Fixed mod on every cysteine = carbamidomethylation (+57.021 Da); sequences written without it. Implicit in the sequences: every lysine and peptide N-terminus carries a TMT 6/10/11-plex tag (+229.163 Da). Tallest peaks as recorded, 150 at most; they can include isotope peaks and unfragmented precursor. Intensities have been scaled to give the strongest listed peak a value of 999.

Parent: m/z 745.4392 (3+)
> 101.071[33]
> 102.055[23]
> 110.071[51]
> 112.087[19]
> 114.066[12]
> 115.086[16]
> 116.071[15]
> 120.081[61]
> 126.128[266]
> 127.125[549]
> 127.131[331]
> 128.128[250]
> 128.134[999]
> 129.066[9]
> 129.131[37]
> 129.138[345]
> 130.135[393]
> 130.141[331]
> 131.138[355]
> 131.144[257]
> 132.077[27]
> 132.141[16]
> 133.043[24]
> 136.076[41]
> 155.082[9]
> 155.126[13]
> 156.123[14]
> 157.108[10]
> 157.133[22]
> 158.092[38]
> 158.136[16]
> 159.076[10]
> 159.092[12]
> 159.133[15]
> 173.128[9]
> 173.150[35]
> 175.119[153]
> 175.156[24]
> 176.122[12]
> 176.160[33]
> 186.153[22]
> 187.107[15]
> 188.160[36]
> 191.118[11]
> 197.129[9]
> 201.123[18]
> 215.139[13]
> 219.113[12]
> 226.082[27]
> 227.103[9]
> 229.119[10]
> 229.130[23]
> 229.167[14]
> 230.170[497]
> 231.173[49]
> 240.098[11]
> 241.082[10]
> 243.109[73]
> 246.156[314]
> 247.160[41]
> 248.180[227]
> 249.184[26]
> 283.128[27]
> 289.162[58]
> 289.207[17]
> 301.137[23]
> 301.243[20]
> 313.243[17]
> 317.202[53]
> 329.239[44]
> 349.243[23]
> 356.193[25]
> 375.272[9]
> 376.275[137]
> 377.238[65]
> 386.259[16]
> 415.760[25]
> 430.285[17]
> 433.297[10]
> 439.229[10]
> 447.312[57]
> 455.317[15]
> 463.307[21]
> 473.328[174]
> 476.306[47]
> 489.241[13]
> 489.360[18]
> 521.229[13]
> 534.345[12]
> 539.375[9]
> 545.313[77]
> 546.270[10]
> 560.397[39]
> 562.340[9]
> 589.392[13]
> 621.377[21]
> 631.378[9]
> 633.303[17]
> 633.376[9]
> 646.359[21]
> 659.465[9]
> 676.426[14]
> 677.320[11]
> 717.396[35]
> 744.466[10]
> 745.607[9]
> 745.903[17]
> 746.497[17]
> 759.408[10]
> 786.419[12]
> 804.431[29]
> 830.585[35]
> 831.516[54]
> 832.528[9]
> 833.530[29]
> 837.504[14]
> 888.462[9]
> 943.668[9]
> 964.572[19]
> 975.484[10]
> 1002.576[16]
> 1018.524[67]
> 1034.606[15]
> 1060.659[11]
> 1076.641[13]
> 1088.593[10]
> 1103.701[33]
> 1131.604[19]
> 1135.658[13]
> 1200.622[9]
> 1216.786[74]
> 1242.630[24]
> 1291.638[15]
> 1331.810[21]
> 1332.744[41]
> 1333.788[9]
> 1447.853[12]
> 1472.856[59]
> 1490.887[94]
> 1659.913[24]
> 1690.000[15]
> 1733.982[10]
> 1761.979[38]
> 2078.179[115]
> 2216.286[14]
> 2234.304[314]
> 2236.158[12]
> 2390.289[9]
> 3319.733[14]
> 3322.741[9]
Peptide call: SLDTASVDLCIKPK (prob. 99%)
PTMs: only the fixed ones; Chemical formula: C90[13C]12H175N20[15N]3O29S; Calculated mass: 2233.2960 Da; Precursor error: -0.1 ppm; Intensity explained: 66%; Backbone bonds with an ion: 13 of 13; Protein match: Trimethyllysine dioxygenase, mitochondrial (TMLHE, Q9NVH6); Protein positions: 94-107; Species: Homo sapiens; Precursor neutral mass: 2233.296 Da
Fragment ions: 376.275 [y_1 +K]; 473.328 [y_2 +P]; 830.585 [y_3 +K]; 943.668 [y_4 +I]; 1103.701 [y_5 +C]; 1216.786 [y_6 +L]; 1331.810 [y_7 +D]; 1690.000 [y_11]; 317.202 [b_1 +S]; 430.285 [b_2 +L]; 545.313 [b_3 +D]; 646.359 [b_4 +T]; 717.396 [b_5 +A]; 804.431 [b_6 +S]; 1018.524 [b_8 +VD]; 1131.604 [b_9 +L]; 1291.638 [b_10 +C]; 1761.979 [b_12 +IK]; 455.317 [y_2-H2O]; 786.419 [b_6-H2O]; 289.207 [a_1]; 1733.982 [a_12]; 2234.304 [precursor]; 631.378 [int. CIK]; 744.466 [int. LCIK]; 133.043 [imm C(cam)]; 230.170 [tag ion]; 126.128 [tag reporter]; 127.125 [tag reporter]; 127.131 [tag reporter]; 128.128 [tag reporter]; 128.134 [tag reporter]; 129.131 [tag reporter]; 129.138 [tag reporter]; 130.135 [tag reporter]; 130.141 [tag reporter]; 131.138 [tag reporter]; 131.144 [tag reporter]; 132.141 [tag reporter+i]; 231.173 [tag ion+i]

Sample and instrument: The sample was sourced from Homo sapiens. The sample: material: esophageal biopsy; multiplexed: Barrett's esophagus, paired adjacent normal and non-Barrett's control biopsies. Cleaved with trypsin. The instrument was Q Exactive HF-X. The peak lists were processed by MaxQuant, which moves fragments of known charge to their 1+ m/z.